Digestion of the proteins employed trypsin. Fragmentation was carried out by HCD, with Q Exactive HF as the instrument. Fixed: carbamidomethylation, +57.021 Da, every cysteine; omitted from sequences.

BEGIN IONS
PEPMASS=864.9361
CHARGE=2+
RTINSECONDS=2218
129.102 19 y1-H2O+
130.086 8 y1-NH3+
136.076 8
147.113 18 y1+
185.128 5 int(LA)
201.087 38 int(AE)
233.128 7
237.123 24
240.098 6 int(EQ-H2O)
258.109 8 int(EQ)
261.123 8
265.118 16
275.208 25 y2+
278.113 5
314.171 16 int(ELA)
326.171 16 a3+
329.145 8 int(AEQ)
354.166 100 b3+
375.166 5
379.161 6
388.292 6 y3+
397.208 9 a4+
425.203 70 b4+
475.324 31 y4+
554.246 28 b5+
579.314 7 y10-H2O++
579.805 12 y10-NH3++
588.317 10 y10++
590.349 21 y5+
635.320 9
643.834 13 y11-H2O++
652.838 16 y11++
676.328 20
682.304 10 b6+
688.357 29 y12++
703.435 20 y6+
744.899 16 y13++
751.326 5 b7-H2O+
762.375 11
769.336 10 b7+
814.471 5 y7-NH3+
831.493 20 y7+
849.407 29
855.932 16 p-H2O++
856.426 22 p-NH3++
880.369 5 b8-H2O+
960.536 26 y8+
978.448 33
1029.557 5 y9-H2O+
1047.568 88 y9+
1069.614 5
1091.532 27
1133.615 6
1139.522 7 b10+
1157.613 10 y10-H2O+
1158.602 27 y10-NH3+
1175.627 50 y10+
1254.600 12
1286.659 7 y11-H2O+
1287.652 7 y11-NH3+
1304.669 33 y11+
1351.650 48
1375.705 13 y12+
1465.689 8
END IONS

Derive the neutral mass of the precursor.
With 1.00728 as the proton mass, (m/z − 1.00728) × 2 = 1727.858 Da.

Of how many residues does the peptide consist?
Residue count: 15.

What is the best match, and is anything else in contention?
[-17.0265]-QELAEQSEQLDSIKK - 99%
Looks chimeric with: TYNPYLESGDSGALSR/2 at m/z 865.41, with 265.118 is b2+, 379.161 is b3+, 762.375 is y8+, 849.407 is y9+, 978.448 is y10+, 1091.532 is y11+, 1254.600 is y12+, 1351.650 is y13+, 1465.689 is y14+